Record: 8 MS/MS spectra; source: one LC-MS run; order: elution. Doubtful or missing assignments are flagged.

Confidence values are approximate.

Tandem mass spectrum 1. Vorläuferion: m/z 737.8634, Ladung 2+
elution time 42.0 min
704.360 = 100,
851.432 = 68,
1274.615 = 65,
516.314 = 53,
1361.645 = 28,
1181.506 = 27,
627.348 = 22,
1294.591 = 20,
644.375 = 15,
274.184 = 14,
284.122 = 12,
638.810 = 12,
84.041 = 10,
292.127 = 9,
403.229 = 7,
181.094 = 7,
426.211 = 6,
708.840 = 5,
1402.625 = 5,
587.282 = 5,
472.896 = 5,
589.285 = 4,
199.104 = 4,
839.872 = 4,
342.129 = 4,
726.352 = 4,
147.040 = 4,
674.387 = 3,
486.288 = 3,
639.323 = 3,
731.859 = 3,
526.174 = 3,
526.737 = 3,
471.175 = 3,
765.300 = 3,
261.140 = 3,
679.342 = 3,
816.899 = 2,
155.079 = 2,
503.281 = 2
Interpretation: ISPEDEASKEIEK (0.90)
Modified residues: none
Molecular formula: C62H103N15O26
Precursor mass error: -5.2 ppm
Bond coverage: 3 of 12
Measured neutral mass: 1473.712 Da
Peak labels: 589.285 = y10^2+; 1274.615 = y11; 1361.645 = y12

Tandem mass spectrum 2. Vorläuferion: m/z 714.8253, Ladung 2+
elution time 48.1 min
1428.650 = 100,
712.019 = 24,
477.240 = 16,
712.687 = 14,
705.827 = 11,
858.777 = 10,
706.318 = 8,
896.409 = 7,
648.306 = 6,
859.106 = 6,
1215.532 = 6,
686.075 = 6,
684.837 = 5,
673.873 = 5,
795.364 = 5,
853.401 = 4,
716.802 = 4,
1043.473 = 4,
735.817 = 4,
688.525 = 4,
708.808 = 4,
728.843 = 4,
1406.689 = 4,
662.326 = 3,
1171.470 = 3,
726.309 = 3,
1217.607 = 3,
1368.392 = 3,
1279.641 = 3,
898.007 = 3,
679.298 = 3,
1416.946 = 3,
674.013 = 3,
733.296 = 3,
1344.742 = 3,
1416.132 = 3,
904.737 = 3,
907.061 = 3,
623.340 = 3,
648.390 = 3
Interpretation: VNGDFTFEQSER (0.90)
Modified residues: none
Molecular formula: C61H89N17O23
Precursor mass error: +3.0 ppm
Bond coverage: 5 of 11
Measured neutral mass: 1427.636 Da
Peak labels: 648.306 = y5; 795.364 = y6; 896.409 = y7; 1043.473 = y8; 1215.532 = y10; 705.827 = prec-H2O^2+; 706.318 = prec-NH3^2+; 1428.650 = prec

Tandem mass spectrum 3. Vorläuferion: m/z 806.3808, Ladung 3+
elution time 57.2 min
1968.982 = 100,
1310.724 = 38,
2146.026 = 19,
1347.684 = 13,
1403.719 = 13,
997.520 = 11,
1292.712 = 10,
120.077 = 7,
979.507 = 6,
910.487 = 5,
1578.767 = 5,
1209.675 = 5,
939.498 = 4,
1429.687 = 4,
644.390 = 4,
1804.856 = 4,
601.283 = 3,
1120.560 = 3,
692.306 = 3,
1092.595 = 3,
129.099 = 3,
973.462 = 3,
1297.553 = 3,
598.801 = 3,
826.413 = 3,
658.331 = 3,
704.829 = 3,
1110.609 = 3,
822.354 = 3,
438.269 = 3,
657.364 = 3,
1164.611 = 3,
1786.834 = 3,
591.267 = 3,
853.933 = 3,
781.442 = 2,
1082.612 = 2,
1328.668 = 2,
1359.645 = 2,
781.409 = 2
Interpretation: KSPEIDQNHLMDLGFTEDEAK (0.60)
Measured neutral mass: 2416.121 Da
Peak labels: 591.267 = y5; 692.306 = y6; 704.829 = b12^2+; 1578.767 = b14; 822.354 = y7-NH3

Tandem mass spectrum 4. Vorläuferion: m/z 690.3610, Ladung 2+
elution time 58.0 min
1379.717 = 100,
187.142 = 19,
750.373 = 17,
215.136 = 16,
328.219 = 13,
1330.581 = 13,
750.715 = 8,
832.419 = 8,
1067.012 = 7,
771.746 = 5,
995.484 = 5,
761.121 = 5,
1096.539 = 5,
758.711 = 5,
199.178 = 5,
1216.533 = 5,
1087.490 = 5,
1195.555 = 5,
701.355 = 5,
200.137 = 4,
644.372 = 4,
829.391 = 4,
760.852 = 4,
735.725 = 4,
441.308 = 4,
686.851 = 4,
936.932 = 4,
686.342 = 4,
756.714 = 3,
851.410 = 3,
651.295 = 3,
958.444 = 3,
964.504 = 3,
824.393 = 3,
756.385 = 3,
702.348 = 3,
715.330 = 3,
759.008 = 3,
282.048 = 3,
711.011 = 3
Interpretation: LGLTYDDIVASGR (0.90)
Modified residues: none
Molecular formula: C60H98N16O21
Precursor mass error: -1.3 ppm
Bond coverage: 3 of 12
Measured neutral mass: 1378.707 Da
Peak labels: 832.419 = y8; 995.484 = y9; 1096.539 = y10; 1379.717 = prec

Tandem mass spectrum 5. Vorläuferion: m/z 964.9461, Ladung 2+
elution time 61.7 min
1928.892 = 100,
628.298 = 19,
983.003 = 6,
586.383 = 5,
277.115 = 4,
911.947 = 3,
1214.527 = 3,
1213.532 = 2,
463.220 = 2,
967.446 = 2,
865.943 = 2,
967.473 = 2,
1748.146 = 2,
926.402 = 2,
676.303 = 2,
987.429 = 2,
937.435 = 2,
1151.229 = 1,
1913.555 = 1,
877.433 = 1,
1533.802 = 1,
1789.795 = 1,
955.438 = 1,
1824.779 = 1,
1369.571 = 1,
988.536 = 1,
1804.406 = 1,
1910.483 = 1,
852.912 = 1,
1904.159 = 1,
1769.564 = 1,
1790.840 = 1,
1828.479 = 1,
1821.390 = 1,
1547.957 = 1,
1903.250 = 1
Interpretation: VTELC(cam)LGTMTFGNQSDR (0.60)
Measured neutral mass: 1927.878 Da
Peak labels: 676.303 = y6; 1213.532 = y11; 1928.892 = prec; 1214.527 = y11 isotope

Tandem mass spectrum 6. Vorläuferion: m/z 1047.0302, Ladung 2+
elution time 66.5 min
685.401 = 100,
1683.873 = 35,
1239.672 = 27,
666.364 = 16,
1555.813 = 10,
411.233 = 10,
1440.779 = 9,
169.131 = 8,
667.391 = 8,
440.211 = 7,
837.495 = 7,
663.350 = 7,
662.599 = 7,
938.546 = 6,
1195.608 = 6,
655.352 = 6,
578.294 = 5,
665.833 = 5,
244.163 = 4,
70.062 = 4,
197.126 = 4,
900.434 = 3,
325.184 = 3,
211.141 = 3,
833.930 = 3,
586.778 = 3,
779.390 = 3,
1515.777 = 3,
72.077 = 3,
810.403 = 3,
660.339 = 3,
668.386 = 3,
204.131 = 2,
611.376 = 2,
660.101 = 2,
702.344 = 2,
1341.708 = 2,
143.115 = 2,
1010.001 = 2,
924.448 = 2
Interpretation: EAIVDDLGNYNVVLPYNGK (0.60)
Measured neutral mass: 2092.046 Da
Peak labels: 204.131 = y2; 578.294 = y5; 1515.777 = b14

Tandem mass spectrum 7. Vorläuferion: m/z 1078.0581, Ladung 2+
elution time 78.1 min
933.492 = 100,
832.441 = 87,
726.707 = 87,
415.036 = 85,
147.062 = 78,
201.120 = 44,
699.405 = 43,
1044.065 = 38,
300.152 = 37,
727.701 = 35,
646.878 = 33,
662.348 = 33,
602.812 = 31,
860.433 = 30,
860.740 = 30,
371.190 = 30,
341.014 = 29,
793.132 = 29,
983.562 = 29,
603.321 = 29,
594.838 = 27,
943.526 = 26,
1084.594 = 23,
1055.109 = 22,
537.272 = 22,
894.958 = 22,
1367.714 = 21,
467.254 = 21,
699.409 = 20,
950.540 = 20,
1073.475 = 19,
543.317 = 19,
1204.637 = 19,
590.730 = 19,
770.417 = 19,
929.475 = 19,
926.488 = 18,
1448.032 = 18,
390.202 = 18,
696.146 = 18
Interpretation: TSSLANTIYASITGETDGIIK (0.60)
Measured neutral mass: 2154.102 Da
Peak labels: 832.441 = y8; 933.492 = y9; 1204.637 = y12; 1367.714 = y13; 371.190 = b4-H2O; 770.417 = b8-H2O

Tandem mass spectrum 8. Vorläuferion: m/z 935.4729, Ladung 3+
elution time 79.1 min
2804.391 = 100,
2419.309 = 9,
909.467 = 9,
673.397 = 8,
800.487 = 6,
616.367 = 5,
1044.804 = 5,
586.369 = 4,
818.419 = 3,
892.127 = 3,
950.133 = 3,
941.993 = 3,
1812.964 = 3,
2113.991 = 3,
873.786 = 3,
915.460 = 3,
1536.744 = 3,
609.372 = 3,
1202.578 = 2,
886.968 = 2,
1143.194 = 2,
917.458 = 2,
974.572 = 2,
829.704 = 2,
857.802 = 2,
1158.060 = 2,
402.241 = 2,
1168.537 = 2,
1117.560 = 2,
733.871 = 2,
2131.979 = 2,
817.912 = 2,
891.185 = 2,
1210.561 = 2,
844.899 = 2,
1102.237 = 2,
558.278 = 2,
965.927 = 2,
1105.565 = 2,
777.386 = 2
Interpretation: TVEDIMTENPLTIDEETTVSLALNR (0.60)
Measured neutral mass: 2803.397 Da
Peak labels: 402.241 = y3; 586.369 = y5; 673.397 = y6; 974.572 = y9; 558.278 = b5; 2131.979 = b19; 2113.991 = b19-H2O; 2804.391 = prec

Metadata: The analysed material came from Cuniculiplasma divulgatum. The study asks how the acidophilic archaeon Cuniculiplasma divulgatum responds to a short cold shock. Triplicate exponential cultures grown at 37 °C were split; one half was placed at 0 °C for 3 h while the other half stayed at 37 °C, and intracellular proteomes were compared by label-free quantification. Conditions of this sample: strain: S5 (JCM 30642T); material: cells; medium: modified DSMZ medium 88. Digestion: trypsin.